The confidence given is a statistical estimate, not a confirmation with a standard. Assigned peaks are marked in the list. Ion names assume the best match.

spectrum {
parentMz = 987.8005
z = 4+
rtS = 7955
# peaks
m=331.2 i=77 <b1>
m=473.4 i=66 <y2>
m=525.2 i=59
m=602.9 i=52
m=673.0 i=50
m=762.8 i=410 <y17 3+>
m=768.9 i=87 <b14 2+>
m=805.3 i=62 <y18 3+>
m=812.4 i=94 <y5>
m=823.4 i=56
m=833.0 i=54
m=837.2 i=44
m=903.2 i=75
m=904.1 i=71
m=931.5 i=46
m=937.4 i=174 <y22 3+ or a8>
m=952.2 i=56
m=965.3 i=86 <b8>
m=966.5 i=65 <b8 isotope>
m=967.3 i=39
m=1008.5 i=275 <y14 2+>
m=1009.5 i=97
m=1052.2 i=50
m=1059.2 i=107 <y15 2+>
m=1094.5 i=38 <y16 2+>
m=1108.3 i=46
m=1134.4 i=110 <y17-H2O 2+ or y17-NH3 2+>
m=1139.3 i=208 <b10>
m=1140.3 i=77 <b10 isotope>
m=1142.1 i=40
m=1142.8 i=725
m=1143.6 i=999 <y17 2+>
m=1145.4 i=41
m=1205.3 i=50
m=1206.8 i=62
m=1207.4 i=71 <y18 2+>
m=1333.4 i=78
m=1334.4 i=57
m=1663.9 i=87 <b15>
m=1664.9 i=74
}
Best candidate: [TMT6plex]-TPGPPSAQSSPIDAQPATPLPQK[TMT6plex]DPAQPLEPK[TMT6plex]
How sure: strong
Modified residues: a TMT 6/10/11-plex tag on the N-terminus, a TMT 6/10/11-plex tag on K23 and a TMT 6/10/11-plex tag on K32; Precursor error: +2.9 ppm; Share of listed intensity explained: 62%; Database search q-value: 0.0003; Precursor neutral mass: 3947.173 Da

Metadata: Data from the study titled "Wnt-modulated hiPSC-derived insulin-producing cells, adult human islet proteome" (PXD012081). Organism(s): Homo sapiens. Sample details: run type: fraction series; material: hiPSC-derived pancreatic endocrine cells and adult pancreatic islets (mixed in TMT pool); extract: basic pH reversed-phase peptide fraction. The proteins had been digested by trypsin. Instrument: Orbitrap Fusion (fragmentation by CID). Fragments were measured at unit resolution, so match them within 0.5 m/z.